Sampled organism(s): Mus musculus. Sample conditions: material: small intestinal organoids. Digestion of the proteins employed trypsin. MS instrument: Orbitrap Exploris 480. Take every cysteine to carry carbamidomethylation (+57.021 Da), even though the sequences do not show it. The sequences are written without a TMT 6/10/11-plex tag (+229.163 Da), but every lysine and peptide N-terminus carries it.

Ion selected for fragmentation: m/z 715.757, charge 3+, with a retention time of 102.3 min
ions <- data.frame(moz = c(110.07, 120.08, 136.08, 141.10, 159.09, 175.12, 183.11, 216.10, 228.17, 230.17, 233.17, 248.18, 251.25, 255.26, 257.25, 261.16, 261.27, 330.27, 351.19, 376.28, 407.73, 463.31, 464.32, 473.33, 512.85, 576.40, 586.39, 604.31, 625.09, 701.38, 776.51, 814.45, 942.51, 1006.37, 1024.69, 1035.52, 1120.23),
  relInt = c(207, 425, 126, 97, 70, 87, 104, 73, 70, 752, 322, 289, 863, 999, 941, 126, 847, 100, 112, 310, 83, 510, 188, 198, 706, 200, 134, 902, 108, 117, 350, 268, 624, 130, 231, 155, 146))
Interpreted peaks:
| m/z | ion |
|---|---|
| 376.28 | y1 +K |
| 463.31 | y2 +S |
| 576.40 | y3 +I |
| 776.51 | y5 +SL |
| 604.31 | b4 |
| 701.38 | b5 +P |
| 814.45 | b6 +L |
| 942.51 | b7 +Q |
| 230.17 | intact tag |
Best match: GTSEPLQISQVSLISK - 0.99
Mods: only the fixed ones
Chemical formula: C89[13C]8H167N21[15N]2O30
Monoisotopic mass: 2144.2458 Da
Share of listed intensity explained: 34%
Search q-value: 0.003
Protein match: Zinc finger and BTB domain-containing protein 25 (Zbtb25, G3UW50)
Residues: 319-334